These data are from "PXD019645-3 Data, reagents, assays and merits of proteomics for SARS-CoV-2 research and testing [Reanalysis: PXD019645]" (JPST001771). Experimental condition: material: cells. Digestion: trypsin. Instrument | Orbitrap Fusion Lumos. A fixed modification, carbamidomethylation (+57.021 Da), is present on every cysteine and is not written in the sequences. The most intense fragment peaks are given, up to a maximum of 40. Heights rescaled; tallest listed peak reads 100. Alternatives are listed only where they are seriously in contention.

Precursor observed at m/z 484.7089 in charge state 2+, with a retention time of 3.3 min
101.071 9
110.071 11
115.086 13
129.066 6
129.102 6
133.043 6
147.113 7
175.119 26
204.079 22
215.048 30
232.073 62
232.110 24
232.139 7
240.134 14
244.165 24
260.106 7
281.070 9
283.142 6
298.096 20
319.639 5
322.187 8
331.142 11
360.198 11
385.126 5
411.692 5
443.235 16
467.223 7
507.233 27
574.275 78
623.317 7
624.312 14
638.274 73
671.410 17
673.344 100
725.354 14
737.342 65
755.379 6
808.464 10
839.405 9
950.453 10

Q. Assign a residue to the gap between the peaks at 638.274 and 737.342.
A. Observed 99.068, residue mass 99.068, matched to valine (V).

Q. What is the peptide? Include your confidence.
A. ACVMM(ox)QGR - 0.98

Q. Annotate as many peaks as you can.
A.
- y6-CH4SO, 673.34
- y5-CH4SO, 574.28
- y5, 638.27
- y6, 737.34
- b2, 232.07
- y4, 507.23
- y1, 175.12
- a2, 204.08
- y4-CH4SO, 443.24
- y3, 360.20
- b3, 331.14
- Imm-Q, 101.07
- y2, 232.14
- Imm-C(cam), 133.04
- y5 2+, 319.64

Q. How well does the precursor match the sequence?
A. The mass error is -0.5 ppm, as the calculated m/z is 484.7092.

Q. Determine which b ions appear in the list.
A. b2 and b3.

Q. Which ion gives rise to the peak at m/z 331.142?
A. Ion: b3. m/z: 331.142. Corresponds to the first 3 residues (ACV), charge 1+.

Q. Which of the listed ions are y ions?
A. y1, y2, y3, y4, y5 and y6.